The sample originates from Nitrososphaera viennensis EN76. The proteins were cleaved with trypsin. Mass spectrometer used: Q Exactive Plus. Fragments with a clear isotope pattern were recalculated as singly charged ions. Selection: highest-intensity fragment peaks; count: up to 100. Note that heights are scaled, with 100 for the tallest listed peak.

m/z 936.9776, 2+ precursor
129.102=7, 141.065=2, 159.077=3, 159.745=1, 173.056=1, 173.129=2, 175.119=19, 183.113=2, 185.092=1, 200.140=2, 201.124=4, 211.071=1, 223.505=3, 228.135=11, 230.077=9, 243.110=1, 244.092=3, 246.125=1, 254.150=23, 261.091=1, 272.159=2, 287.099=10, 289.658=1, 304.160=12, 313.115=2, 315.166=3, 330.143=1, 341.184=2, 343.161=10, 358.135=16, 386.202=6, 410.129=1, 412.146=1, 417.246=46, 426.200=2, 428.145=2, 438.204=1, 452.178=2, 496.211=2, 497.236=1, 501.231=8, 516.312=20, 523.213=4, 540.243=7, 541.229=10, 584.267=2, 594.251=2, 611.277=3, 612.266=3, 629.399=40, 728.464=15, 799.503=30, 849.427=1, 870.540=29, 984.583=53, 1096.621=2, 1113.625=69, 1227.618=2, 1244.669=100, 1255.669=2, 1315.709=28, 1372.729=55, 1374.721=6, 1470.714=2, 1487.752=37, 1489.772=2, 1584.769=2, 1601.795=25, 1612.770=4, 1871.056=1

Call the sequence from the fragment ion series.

Since the precursor at m/z 936.9776 has charge 2+, its neutral mass is 1871.941 Da.

Here is the y series, read from the C-terminus and starting from water plus a proton (19.018):
y1 175.119: +156.101 = R
y2 304.160: +129.041 = E
y3 417.246: +113.086 = L/I
y4 516.312: +99.066 = V
y5 629.399: +113.087 = L/I
y6 728.464: +99.065 = V
y7 799.503: +71.039 = A
y8 870.540: +71.037 = A
y9 984.583: +114.043 = N
y10 1113.625: +129.042 = E
y11 1244.669: +131.044 = M
y12 1315.709: +71.040 = A
y13 1372.729: +57.020 = G
y14 1487.752: +115.023 = D
y15 1601.795: +114.043 = N
MH+ exceeds the last y ion by 271.15, corresponding to unidentified residues

b series, reading in from the N-terminus, initial value a proton (1.007):
b2 159.077: +158.070 = a mass that would fit A + S, or G + T
b3 272.159: +113.082 = L/I
b4 386.202: +114.043 = N
b5 501.231: +115.029 = D

Result: {158.070}LNDGAMENAAVLVLER, incomplete where a mass is shown. Any L could be I.

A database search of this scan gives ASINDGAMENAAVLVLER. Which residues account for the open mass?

- AS: calculated 158.069, observed 158.070
Whole peptide: calculated 1871.941 Da, measured 1871.941.

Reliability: 99%
Explained peaks: y11 (1244.669); y10 (1113.625); y13 (1372.729); y9 (984.583); y3 (417.246); y5 (629.399); y14 (1487.752); y7 (799.503); y8 (870.540); y12 (1315.709); y15 (1601.795); b3-H2O (254.150); y4 (516.312); y1 (175.119); int(NDGA) (358.135); y6 (728.464); y2 (304.160); int(IN) (228.135); int(NDG) (287.099); int(IND) (343.161); b6-NH3 (541.229); int(ND) (230.077); b5 (501.231); b6-H2O (540.243); b4 (386.202); int(SI) (201.124); int(EN) (244.092); b7-NH3 (612.266); int(SIN) (315.166); b7-H2O (611.277); b2 (159.077); int(SI-CO) (173.129); int(SI-H2O) (183.113); b2-H2O (141.065); y15-NH3 (1584.769); int(IN-CO) (200.140); b3 (272.159); y14-NH3 (1470.714); y16-NH3(2+) (849.427); int(ME) (261.091); int(DG) (173.056)